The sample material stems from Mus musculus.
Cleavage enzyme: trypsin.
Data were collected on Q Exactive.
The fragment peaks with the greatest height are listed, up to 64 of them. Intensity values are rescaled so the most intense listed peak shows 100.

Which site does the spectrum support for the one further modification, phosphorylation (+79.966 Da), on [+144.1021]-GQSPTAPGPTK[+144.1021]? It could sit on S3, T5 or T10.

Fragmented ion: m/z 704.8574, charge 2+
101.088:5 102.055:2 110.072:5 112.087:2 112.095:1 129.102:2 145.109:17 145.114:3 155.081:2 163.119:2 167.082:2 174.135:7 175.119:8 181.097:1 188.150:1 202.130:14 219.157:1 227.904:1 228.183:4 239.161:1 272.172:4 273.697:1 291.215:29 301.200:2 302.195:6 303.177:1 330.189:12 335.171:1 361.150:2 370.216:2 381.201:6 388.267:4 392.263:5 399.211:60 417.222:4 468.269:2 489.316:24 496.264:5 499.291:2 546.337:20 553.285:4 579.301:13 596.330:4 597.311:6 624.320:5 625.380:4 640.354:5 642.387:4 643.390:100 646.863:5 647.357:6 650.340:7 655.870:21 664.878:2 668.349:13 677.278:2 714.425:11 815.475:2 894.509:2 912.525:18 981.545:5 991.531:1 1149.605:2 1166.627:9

The modification is assigned to S3: [+144.1021]-GQS[+79.9663]PTAPGPTK[+144.1021]. Evidence: y7 at 815.475 and y8 at 912.525. Fits S3. Does not fit T5. Take y3 at 489.316, y4 at 546.337 and y5 at 643.390: this evidence fits S3 and not T10.

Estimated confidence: secure
Fragment annotation: 145.11 (intact tag), 155.08 (internal PG), 174.14 (a1), 202.13 (b1), 291.22 (y1), 302.20 (a2), 330.19 (b2), 392.26 (y2), 399.21 (b3-H3PO4), 489.32 (y3), 496.26 (b4-H3PO4), 546.34 (y4), 597.31 (b5-H3PO4), 625.38 (y5-H2O), 643.39 (y5), 655.87 (precursor-H3PO4++), 668.35 (b6-H3PO4), 677.28 (b5-H2O), 714.43 (y6), 815.48 (y7), 894.51 (y8-H2O), 912.53 (y8), 981.55 (y9-H3PO4)